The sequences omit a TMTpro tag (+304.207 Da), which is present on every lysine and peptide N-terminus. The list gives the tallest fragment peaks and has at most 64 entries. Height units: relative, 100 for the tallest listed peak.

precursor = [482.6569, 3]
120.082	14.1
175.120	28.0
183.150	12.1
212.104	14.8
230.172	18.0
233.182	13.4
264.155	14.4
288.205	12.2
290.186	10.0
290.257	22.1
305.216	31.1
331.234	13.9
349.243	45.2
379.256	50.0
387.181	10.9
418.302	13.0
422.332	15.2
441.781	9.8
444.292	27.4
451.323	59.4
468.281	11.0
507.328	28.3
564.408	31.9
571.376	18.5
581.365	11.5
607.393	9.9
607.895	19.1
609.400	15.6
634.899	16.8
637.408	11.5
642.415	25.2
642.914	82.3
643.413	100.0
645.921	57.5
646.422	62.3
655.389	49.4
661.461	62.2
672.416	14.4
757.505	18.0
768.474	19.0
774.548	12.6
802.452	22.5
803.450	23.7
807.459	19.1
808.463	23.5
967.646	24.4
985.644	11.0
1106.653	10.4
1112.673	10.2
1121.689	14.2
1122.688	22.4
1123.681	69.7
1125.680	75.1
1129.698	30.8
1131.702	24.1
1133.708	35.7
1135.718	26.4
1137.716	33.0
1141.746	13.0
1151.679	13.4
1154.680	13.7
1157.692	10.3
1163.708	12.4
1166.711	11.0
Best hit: RPNLPLK
Certainty: 80%
Ion assignments:
* 661.46 = y3
* 451.32 = y1
* 655.39 = b3-NH3
* 564.41 = y2
* 305.22 = cleaved tag
* 768.47 = b4-NH3
* 672.42 = b3
* 331.23 = y3^2
* 774.55 = y4
* 985.64 = y6
* 441.78 = b5^2

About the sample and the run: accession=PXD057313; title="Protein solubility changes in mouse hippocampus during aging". The sample derives from Mus musculus. Sample details: run type: fraction series; material: hippocampus; fraction: 11. Cleaved with trypsin. Measured on Orbitrap Exploris 480 (HCD).